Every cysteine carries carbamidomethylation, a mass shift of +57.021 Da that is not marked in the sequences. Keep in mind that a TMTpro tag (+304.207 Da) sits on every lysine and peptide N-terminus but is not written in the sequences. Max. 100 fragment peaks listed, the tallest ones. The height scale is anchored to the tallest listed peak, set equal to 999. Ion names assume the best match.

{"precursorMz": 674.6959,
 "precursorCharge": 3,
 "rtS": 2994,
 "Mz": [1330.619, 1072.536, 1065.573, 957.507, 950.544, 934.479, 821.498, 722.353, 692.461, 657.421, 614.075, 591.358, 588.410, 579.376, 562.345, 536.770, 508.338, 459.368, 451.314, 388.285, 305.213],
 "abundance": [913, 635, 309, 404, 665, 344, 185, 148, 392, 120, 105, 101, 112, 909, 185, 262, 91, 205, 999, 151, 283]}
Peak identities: 451.314 (y1 +K), 579.376 (y2 +Q), 692.461 (y3 +I), 821.498 (y4 +E), 950.544 (y5 +E), 1065.573 (y6 +D), 957.507 (b5), 1072.536 (b6 +D), 536.770 (b6 2+), 1330.619 (b8 +EE), 722.353 (b9 2+ +I), 562.345 (y2-NH3), 591.358 (b2-NH3), 305.213 (whole tag)
Interpretation: FRSFDDEEIQK - 99%
Chemical formula: C78[13C]14H142N18[15N]4O28
Theoretical neutral mass: 2021.0715 Da
Mass error: -2.8 ppm
Intensity explained: 85%
Bonds covered: 6 of 10
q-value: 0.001
Protein's organism: Homo sapiens
Measured neutral mass: 2021.066 Da

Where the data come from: Sampled organism(s): Homo sapiens. Urea lysis, reduction/alkylation, Lys-C digestion, TMTpro 16-plex labelling, pooling, high-pH reversed-phase fractionation into 24 concatenated fractions; nanoLC C18 120-min gradient, Q Exactive HF-X, top-20 DDA. Recorded for this sample: run type: fraction series; extract: whole proteome (no phospho-enrichment); tmt channels: vehicle (DMSO) or ALK inhibitor (AL1), monoculture or coculture with fibroblasts, 4 replicates each; fraction: 14.